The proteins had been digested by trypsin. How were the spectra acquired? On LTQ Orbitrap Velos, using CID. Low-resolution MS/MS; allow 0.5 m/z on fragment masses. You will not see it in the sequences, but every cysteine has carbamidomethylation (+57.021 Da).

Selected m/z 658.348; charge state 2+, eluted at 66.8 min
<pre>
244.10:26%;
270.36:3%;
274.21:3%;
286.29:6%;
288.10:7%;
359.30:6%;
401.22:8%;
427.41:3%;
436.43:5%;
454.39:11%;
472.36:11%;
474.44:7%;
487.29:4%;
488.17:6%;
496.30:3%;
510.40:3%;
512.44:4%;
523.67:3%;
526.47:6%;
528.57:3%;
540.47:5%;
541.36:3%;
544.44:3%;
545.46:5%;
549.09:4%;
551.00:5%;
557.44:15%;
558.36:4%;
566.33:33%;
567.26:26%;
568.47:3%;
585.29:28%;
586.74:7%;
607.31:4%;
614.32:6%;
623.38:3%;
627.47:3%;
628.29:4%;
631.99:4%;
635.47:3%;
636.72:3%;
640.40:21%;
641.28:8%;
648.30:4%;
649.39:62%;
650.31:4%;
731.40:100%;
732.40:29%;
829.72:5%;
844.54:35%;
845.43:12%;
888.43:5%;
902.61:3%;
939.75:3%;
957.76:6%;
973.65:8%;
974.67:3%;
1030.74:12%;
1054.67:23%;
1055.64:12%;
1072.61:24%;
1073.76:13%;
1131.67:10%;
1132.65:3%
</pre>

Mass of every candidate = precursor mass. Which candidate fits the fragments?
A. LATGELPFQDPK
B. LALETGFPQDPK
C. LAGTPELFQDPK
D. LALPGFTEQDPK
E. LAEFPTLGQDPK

Candidate A. b and y ions that find a matching peak: 15 for A, 13 for B, 9 for C, 8 for D and 10 for E.

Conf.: secure, 99%
Fragment annotation: 244.10: y2, 286.29: b3, 359.30: y3, 454.39: b5-H2O, 472.36: b5, 487.29: y4, 557.44: a6 or y10-H2O++, 566.33: y10++, 585.29: b6, 649.39: precursor-H2O++, 731.40: y6, 732.40: y6 isotope, 829.72: b8, 844.54: y7, 845.43: y7 isotope, 957.76: b9, 973.65: y8, 974.67: y8 isotope, 1030.74: y9, 1054.67: b10-H2O, 1072.61: b10, 1073.76: b10 isotope, 1131.67: y10, 1132.65: y10 isotope